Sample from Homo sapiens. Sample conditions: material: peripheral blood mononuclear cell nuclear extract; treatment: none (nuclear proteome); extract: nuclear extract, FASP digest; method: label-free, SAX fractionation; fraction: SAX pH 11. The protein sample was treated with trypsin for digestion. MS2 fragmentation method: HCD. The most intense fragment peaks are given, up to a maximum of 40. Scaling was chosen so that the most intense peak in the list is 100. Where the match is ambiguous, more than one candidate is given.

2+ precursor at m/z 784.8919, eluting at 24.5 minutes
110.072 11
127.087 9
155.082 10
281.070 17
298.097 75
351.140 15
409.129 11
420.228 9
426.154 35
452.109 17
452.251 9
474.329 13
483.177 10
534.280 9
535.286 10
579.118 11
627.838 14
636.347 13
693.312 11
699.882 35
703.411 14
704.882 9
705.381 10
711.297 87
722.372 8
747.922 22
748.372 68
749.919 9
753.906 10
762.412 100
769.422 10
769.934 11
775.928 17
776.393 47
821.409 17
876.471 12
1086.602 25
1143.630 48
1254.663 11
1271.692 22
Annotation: 748.372 [y(6)] | 876.471 [y(7) +K] | 1086.602 [y(9) +PI] | 1143.630 [y(10) +G] | 1271.692 [y(11) +Q] | 636.347 [y(11)++] | 704.882 [y(12)++ +H] | 298.097 [b(2) +C[+57.0215]H] | 426.154 [b(3) +Q] | 483.177 [b(4) +G] | 693.312 [b(6) +PI] | 821.409 [b(7) +K] | 535.286 [y(9)-NH3++] | 1254.663 [y(11)-NH3] | 627.838 [y(11)-NH3++] | 409.129 [b(3)-NH3] | 127.087 [int GP-CO] | 155.082 [int GP] | 110.072 [imm(H)] | 705.381 [y(12)++ iso1]
Candidates, best first:
- C[+57.0215]HQGPIKPYQQGR (prob. 0.99)
Chemical formula: C67H105N23O19S | Precursor error: +0.9 ppm | Protein match: Nuclear pore complex protein Nup153 (NUP153, P49790) | Residues: 21-33 | Organism: Homo sapiens